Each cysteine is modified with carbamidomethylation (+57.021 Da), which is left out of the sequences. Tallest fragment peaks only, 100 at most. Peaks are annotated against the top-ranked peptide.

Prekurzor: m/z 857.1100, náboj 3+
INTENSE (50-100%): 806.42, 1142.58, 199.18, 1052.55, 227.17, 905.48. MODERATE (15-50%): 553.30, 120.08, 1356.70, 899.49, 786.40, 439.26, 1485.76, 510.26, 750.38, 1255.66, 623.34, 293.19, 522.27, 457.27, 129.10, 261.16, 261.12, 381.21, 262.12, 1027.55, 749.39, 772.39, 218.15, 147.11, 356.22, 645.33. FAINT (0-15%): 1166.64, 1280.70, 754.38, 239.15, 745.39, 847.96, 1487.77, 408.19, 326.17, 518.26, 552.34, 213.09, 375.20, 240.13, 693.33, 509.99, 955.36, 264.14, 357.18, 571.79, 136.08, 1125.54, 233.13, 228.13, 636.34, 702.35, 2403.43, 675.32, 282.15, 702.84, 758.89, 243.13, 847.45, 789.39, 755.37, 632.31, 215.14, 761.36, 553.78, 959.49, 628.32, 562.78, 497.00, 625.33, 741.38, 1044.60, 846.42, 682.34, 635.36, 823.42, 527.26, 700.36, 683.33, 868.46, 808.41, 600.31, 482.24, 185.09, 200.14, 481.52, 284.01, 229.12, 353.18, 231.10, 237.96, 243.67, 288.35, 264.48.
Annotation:
* 147.11 = y1
* 261.16 = y2
* 522.27 = y4
* 635.36 = y5
* 749.39 = y6
* 375.20 = y6 2+
* 806.42 = y7
* 905.48 = y8
* 1052.55 = y9
* 772.39 = b7
* 1142.58 = b11
* 571.79 = b11 2+
* 645.33 = b12 2+
* 702.35 = b13 2+
* 758.89 = b14 2+
* 129.10 = y1-H2O
* 789.39 = y7-NH3
* 518.26 = y9-NH3 2+
* 239.15 = b2-H2O
* 240.13 = b2-NH3
* 120.08 = b2-H2O 2+
* 625.33 = b6-H2O
* 754.38 = b7-H2O
* 755.37 = b7-NH3
* 527.26 = b10-H2O 2+
* 1125.54 = b11-NH3
* 562.78 = b11-H2O 2+
* 750.38 = b14-NH3 2+
* 823.42 = b15-H2O 2+
* 200.14 = NL-CO internal
* 213.09 = TE-H2O internal
* 228.13 = NL internal
* 229.12 = VE internal
* 231.10 = TE internal
* 262.12 = FN internal
* 632.31 = PTTAFN internal
Best match: QKVEGTEPTTAFNLFVGNLNFNK as its M+1 isotope, 90%
PTMs: none
Calculated mass: 2567.3020 Da
Explained intensity: 45%
Bonds covered: 12 of 22
Species: Homo sapiens

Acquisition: The analysed material came from Homo sapiens. Peptides were generated by digestion with trypsin. Fragmented using HCD.